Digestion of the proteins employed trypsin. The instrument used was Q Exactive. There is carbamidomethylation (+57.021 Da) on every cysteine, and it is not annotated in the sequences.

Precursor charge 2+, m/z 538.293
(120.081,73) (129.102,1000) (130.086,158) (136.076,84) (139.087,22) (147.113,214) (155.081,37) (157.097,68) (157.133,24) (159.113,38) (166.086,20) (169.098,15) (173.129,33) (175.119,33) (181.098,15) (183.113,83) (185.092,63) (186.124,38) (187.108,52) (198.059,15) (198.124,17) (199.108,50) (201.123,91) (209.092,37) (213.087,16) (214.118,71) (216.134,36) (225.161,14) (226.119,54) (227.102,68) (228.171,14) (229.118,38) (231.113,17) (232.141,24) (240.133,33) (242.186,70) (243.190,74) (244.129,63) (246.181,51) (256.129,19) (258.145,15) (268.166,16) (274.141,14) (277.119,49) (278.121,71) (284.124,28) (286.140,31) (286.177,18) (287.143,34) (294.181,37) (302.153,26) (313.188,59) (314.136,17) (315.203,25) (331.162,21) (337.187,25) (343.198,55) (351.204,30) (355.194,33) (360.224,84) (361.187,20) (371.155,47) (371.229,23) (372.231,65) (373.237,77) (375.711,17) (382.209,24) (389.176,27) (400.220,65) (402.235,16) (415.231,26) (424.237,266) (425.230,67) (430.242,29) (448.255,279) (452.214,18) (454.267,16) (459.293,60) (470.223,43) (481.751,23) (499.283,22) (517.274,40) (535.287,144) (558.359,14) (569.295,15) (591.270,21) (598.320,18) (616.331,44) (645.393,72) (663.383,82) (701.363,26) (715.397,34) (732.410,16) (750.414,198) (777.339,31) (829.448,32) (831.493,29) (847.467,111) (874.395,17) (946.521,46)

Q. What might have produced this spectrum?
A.
1. LDPSKSPGFK	0.99

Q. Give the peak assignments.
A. 129.102 is y1-H2O; 448.255 is y4; 424.237 is y8++; 147.113 is y1; 750.414 is y7; 130.086 is y1-NH3; 535.287 is y5; 847.467 is y8; 201.123 is a2; 663.383 is y6; 120.081 is immonium F; 400.220 is int(PSKS); 313.188 is int(PSK); 517.274 is y5-H2O; 229.118 is b2; 294.181 is y2; 351.204 is y3; 430.242 is y4-H2O; 302.153 is int(PGF); 415.231 is y8-H2O++; 481.751 is y9++; 375.711 is y7++; 732.410 is y7-H2O
Likely also present: KDSVSVVNVK, 2+, precursor 537.81. Ions: 244.129 is b2; 246.181 is y2; 331.162 is b3; 360.224 is y3; 459.293 is y4; 558.359 is y5; 616.331 is b6; 645.393 is y6; 715.397 is b7; 831.493 is y8; 946.521 is y9